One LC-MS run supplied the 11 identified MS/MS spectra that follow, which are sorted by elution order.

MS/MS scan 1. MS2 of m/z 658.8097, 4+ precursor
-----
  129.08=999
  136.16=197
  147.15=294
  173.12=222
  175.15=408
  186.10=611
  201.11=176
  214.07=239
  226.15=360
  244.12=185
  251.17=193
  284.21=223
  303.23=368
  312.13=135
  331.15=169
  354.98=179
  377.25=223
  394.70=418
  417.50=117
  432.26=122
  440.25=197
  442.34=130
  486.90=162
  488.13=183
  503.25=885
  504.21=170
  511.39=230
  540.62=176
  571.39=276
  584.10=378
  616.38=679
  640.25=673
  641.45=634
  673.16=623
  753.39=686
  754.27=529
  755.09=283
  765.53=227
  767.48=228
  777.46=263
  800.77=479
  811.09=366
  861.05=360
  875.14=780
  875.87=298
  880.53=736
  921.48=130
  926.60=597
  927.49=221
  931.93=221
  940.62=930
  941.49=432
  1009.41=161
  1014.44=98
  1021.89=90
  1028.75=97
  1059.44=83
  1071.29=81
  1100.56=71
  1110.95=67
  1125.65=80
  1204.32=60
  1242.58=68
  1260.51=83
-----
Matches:
1) VERADSYDRGDLENQMHIAEQR (0.90)
Explained peaks: Y immonium 136.16, y1 175.15, a2 201.11, y2 303.23, y6++ 377.25, y3 432.26, y4 503.25, y4 isotope 504.21, b5 571.39, y5 616.38, b17+++ 673.16, y6 753.39, b20+++ 777.46, b14++ 811.09, b15++ 875.14, b16++ 940.62, b17++ 1009.41, b19++ 1100.56

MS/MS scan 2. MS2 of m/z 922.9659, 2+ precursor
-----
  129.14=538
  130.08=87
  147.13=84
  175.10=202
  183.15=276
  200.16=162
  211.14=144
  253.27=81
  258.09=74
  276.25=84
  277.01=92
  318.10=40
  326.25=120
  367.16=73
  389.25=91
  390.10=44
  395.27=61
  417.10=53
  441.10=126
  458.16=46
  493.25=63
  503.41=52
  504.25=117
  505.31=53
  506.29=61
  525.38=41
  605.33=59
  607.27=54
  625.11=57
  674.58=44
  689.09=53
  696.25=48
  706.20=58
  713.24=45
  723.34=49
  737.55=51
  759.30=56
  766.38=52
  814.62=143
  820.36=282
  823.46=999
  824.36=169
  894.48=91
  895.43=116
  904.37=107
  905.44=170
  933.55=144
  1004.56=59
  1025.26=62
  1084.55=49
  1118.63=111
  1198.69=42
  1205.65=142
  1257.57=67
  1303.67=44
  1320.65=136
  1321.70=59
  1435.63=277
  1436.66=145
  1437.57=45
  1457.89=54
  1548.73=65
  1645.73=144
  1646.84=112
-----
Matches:
1) AKPLDDSNAINTTDLEK (0.99)
Explained peaks: y1-H2O 129.14, y1 147.13, b2-NH3 183.15, b2 200.16, y2-H2O 258.09, y2 276.25, y3 389.25, y4 504.25, y4 isotope 505.31, b5 525.38, y5 605.33, y15-H2O++ 814.62, y7 820.36, y15++ or b8-H2O 823.46, b9-H2O 894.48, b9-NH3 895.43, y8 933.55, y9 1004.56, y10 1118.63, y11 1205.65, y12-NH3 1303.67, y12 1320.65, y12 isotope 1321.70, y13 1435.63, y13 isotope 1436.66, y14 1548.73, y15 1645.73, y15 isotope 1646.84

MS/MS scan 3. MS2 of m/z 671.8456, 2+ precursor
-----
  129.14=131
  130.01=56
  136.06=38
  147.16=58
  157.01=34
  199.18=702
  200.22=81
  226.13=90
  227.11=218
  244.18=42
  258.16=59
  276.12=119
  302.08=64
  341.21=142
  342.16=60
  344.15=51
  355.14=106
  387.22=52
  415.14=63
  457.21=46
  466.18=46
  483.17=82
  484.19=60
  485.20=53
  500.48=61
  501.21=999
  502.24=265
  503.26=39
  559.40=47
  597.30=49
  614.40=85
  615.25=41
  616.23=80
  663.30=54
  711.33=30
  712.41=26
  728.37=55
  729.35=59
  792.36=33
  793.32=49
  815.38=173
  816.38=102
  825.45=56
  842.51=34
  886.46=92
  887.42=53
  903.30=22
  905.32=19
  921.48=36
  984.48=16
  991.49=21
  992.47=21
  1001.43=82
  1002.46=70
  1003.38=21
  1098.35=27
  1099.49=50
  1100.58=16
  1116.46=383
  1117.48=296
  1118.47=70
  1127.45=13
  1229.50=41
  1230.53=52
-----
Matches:
1) LLDDASNIPQEK (0.99)
Explained peaks: y1-H2O 129.14, y1 147.16, a2 199.18, b2 227.11, y2-H2O 258.16, y2 276.12, b3 342.16, y3-NH3 387.22, b4 457.21, y4-H2O 483.17, y4 501.21, y4 isotope 502.24, y5 614.40, y6 728.37, b7 729.35, y7 815.38, y7 isotope 816.38, b8-NH3 825.45, b8 842.51, y8 886.46, y8 isotope 887.42, b9-H2O 921.48, y9-NH3 984.48, y9 1001.43, y10-NH3 1099.49, y10-NH3 isotope 1100.58, y10 1116.46, y10 isotope 1117.48, y11 1229.50

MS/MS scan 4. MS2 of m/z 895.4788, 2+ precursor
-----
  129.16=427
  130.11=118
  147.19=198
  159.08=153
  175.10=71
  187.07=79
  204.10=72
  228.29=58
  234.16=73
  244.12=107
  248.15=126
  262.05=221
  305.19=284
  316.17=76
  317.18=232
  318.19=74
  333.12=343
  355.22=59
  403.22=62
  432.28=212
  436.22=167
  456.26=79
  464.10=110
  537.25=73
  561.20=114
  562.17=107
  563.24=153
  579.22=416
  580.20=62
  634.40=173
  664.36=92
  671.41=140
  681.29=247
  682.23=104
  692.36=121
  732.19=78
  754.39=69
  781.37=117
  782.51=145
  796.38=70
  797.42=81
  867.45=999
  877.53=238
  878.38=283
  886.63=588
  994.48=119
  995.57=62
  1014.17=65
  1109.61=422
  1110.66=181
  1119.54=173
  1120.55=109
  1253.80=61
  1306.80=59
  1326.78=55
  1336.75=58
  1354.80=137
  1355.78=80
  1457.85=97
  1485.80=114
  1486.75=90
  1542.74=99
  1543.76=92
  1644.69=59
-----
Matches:
1) SVTNLRPLLDSGTMGTK (0.99)
Explained peaks: y1-H2O 129.16, y1 147.19, a2 159.08, b2 187.07, y2 248.15, y3 305.19, y4 436.22, y5 537.25, y7-NH3 664.36, b6 671.41, y7 681.29, y7 isotope 682.23, y8 796.38, p-H2O++ 886.63, b9 994.48, b9 isotope 995.57, b10 1109.61, b10 isotope 1110.66, y11 1119.54, y11 isotope 1120.55, b12 1253.80, a13 1326.78, b13-H2O 1336.75, b13 1354.80, b13 isotope 1355.78, b14 1485.80, b14 isotope 1486.75, b15 1542.74, b15 isotope 1543.76

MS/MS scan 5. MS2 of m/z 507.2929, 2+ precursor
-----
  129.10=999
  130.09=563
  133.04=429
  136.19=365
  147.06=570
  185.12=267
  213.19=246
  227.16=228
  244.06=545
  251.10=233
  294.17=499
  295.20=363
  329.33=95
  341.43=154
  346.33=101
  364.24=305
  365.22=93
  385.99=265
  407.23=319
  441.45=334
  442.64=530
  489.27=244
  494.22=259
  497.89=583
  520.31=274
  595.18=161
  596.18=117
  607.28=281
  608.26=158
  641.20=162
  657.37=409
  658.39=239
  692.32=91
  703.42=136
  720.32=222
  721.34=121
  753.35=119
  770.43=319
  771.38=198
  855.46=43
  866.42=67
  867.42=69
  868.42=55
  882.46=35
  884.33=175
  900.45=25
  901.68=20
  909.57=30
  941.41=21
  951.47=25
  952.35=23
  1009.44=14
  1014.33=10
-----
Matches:
1) DQLHLLFK (0.99)
Explained peaks: y1-H2O 129.10, y1 147.06, b2-NH3 227.16, b2 244.06, y2 294.17, y5++ 329.33, y6++ 385.99, y3 407.23, b4 494.22, y4 520.31, b5 607.28, y5 657.37, b6-NH3 703.42, b6 720.32, b6 isotope 721.34, y6-NH3 753.35, y6 770.43, y6 isotope 771.38, b7 867.42

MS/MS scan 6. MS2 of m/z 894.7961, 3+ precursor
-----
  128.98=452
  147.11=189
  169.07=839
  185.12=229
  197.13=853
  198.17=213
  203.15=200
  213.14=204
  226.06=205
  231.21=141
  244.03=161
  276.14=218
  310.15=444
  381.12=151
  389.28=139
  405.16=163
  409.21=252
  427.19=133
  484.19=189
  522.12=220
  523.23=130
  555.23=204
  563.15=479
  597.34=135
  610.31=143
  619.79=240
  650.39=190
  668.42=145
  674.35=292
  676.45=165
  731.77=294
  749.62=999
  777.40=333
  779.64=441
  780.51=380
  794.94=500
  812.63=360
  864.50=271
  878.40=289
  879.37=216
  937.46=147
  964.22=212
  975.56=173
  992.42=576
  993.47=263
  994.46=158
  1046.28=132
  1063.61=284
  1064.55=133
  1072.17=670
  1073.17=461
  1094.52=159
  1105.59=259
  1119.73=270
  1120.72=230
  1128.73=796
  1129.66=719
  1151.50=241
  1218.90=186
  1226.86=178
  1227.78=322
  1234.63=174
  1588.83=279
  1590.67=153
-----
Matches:
1) ETPVISEKPLPQEELNTTLSAEEK (0.99)
Explained peaks: y1-H2O 128.98, y1 147.11, a2 or y3++ 203.15, b2-H2O 213.14, y2 276.14, b3-H2O 310.15, y7++ 389.28, y3 405.16, b4-H2O 409.21, b4 427.19, y5 563.15, y6 676.45, y7 777.40, y14++ 794.94, y8 878.40, y17++ 964.22, y9 992.42, y9 isotope 993.47, y19++ 1072.17, b10 1094.52, y10 1105.59, y20-H2O++ 1119.73, y20++ 1128.73, y22++ 1226.86, y11 1234.63, y14 1588.83

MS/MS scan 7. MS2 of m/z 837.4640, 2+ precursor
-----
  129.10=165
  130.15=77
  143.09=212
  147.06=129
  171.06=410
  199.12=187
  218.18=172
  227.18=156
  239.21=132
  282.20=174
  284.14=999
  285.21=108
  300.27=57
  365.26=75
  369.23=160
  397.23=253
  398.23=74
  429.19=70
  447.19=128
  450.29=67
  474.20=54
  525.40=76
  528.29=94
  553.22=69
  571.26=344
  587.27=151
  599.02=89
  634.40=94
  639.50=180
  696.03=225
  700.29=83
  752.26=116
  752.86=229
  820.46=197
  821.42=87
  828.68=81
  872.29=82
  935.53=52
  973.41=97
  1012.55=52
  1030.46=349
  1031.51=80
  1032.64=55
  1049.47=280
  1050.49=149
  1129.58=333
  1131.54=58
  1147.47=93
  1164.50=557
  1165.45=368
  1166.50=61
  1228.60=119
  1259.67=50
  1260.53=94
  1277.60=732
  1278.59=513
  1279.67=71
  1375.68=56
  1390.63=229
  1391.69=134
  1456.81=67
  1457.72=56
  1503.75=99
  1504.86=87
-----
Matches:
1) AVLILDNDGERLFAK (0.99)
Explained peaks: y1-H2O 129.10, a2 143.09, y1 147.06, b2 171.06, y2 218.18, b3 284.14, y3 365.26, a4 369.23, b4 397.23, b4 isotope 398.23, y9++ 525.40, b11++ 599.02, y5 634.40, y11++ 639.50, y12++ 696.03, y13++ 752.86, y7 820.46, y7 isotope 821.42, p-H2O++ 828.68, y8 935.53, a10 1012.55, y9 1049.47, y9 isotope 1050.49, y10-NH3 1147.47, y10 1164.50, y10 isotope 1165.45, y11-H2O 1259.67, y11-NH3 1260.53, y11 1277.60, y11 isotope 1278.59, y12 1390.63, y12 isotope 1391.69, b13 1456.81, b13 isotope 1457.72, y13 1503.75, y13 isotope 1504.86

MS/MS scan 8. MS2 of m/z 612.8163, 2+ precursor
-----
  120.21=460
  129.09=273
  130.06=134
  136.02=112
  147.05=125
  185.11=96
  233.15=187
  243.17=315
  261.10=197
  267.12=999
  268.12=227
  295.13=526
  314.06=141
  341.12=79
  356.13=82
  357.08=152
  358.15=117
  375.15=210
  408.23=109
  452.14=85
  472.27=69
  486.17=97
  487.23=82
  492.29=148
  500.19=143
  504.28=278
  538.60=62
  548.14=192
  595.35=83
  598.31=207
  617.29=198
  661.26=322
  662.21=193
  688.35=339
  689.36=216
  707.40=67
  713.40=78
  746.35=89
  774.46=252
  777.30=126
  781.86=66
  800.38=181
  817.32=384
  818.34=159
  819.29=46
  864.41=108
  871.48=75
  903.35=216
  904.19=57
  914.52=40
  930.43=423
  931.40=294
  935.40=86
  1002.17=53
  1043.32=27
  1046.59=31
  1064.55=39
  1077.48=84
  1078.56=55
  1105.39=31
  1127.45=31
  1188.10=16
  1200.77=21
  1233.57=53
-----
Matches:
1) FFLEAIENNK (0.99)
Explained peaks: y1-H2O 129.09, y1 147.05, y2-H2O 243.17, y2 261.10, a2 267.12, b2 295.13, y3-H2O 357.08, y3 375.15, b3 408.23, y4-H2O 486.17, y4 504.28, y5 617.29, y6 688.35, y7-NH3 800.38, y7 817.32, y7 isotope 818.34, y8 930.43, y8 isotope 931.40, y9 1077.48

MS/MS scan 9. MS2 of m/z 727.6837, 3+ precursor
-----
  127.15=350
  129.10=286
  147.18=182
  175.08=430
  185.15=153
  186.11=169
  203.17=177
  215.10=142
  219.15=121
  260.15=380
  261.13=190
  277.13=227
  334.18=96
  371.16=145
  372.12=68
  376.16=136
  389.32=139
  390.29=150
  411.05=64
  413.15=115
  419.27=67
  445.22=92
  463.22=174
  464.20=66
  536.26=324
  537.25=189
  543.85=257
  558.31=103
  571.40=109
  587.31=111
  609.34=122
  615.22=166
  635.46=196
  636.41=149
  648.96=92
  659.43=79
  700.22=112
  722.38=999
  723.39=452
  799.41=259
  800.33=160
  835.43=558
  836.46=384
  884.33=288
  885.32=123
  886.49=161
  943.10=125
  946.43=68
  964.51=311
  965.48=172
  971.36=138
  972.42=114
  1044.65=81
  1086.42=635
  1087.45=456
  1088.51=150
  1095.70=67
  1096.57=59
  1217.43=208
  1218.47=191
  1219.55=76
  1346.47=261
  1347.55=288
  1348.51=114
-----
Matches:
1) AMFQHLAGDDMEISVFELK (0.99)
Explained peaks: y1-H2O 129.10, y1 147.18, a2 175.08, b2 203.17, y2 260.15, y3-H2O 371.16, y3 389.32, y4 536.26, b10++ 543.85, b11++ 609.34, b5 615.22, y5 635.46, y6 722.38, y6 isotope 723.39, b7 799.41, b7 isotope 800.33, y7 835.43, y7 isotope 836.46, y8-H2O 946.43, y8 964.51, y8 isotope 965.48, b9 971.36, b10 1086.42, b10 isotope 1087.45, y9 1095.70, b11 1217.43, b11 isotope 1218.47, b12 1346.47

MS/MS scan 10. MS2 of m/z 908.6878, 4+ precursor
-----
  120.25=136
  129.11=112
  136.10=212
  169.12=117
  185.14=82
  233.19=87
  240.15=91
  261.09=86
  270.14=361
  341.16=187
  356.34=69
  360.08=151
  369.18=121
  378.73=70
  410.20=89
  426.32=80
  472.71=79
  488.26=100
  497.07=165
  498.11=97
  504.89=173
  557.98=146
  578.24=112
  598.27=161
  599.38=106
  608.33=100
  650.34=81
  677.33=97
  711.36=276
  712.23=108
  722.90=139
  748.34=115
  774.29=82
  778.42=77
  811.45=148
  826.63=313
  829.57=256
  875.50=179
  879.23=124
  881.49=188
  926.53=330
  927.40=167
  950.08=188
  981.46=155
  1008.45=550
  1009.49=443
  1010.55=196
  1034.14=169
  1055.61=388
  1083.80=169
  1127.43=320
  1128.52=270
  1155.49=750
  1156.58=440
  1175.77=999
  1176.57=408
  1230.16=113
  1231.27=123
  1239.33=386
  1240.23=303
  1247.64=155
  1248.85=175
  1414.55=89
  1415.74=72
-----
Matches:
1) EVRYEPYAFPGDVGSINCGYYELQAVLTHQGR (0.90)
Explained peaks: Y immonium 136.10, y6++ 356.34, y3 360.08, b6-H2O++ 378.73, b8++ 504.89, b9++ 578.24, y5 598.27, b5 677.33, y6 711.36, y6 isotope 712.23, b6 774.29, y23+++ 826.63, y24+++ 875.50, y8 881.49, y16++ 926.53, b8 1008.45, y9 1009.49, y9 isotope 1010.55, b9 1155.49, b9 isotope 1156.58, y23-H2O++ 1230.16, y23++ 1239.33

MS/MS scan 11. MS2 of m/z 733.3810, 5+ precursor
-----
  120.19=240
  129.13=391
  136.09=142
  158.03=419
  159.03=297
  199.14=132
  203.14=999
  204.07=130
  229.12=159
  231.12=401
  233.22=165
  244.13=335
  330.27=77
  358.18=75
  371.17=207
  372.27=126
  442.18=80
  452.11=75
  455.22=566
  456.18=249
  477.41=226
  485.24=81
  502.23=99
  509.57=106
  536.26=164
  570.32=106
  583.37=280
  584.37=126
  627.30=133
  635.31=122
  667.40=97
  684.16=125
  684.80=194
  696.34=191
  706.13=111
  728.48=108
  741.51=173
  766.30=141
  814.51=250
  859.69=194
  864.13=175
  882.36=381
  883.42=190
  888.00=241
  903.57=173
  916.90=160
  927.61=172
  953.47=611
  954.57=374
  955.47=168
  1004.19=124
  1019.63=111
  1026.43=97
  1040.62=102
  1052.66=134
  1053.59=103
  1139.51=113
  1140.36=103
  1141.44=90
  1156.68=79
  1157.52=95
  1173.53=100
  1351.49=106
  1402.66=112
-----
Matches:
1) MVVVAHENYLNMKEFMVFLNNSVAWLKPNPK (0.99)
Explained peaks: y1-H2O 129.13, Y immonium 136.09, W immonium 159.03, a2 203.14, b2 231.12, y2 244.13, b3 330.27, y3 358.18, y4 455.22, y8++ 477.41, y5 583.37, y5 isotope 584.37, y6 696.34, b18+++ 728.48, b7 or b19+++ 766.30, y14++ 814.51, y15++ 864.13, y7 882.36, y7 isotope 883.42, b15++ 903.57, y8 953.47, y8 isotope 954.57, b9-NH3 1026.43, y9 1052.66, y9 isotope 1053.59, b10 1156.68

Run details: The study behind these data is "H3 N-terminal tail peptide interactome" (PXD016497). Sample: Xenopus laevis. Experimental condition: material: egg extract; extract: biotinylated H3.3 N-terminal tail peptide pull-down, streptavidin beads. Digestion protease: trypsin. The spectra come from Orbitrap Fusion, and fragmentation was by HCD. MS2 resolution: low (0.5 m/z tolerance).